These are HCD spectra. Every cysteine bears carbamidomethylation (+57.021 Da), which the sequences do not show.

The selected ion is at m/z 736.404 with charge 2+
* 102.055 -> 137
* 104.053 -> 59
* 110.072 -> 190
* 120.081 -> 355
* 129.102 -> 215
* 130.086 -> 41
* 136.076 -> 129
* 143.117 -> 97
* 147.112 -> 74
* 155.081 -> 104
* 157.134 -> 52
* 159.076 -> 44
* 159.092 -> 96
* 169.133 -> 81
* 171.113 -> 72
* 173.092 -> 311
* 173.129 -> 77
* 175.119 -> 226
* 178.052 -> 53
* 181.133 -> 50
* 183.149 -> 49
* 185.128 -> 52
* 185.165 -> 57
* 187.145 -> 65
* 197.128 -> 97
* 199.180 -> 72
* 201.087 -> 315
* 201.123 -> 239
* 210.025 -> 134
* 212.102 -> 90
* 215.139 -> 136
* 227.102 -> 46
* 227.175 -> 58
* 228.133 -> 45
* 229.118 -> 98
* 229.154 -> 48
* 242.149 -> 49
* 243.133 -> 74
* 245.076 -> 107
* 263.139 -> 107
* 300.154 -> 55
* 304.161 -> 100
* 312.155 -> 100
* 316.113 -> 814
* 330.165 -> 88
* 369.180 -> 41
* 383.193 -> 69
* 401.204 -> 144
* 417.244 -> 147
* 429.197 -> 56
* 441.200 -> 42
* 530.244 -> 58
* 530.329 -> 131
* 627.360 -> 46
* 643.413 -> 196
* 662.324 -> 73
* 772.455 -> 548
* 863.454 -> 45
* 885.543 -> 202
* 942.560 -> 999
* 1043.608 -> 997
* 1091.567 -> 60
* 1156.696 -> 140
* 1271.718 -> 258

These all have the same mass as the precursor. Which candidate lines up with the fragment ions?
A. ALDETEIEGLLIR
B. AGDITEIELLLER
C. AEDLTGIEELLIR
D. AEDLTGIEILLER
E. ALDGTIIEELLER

D. Match counts for b and y ions: 7 for A, 7 for B, 12 for C, 15 for D and 6 for E.

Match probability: 99%
Peaks accounted for: {"immonium E": 102.055, "GI-CO internal": 143.117, "TG internal": 159.076, "GI internal": 171.113, "a2": 173.092, "y1": 175.119, "LT-CO internal": 187.145, "LT-H2O internal": 197.128, "IL-CO internal": 199.180, "b2": 201.087, "DL-CO internal": 201.123, "LT internal": 215.139, "IL internal": 227.175, "DL internal": 229.118, "IE internal": 243.133, "ED internal": 245.076, "GIE internal": 300.154, "y2": 304.161, "DLT-H2O internal": 312.155, "b3": 316.113, "DLT internal": 330.165, "a4": 401.204, "y3": 417.244, "b4": 429.197, "b5": 530.244, "y4": 530.329, "y11-H2O²⁺": 627.360, "y5": 643.413, "y6": 772.455, "y7": 885.543, "y8": 942.560, "y9": 1043.608, "y10": 1156.696, "y11": 1271.718}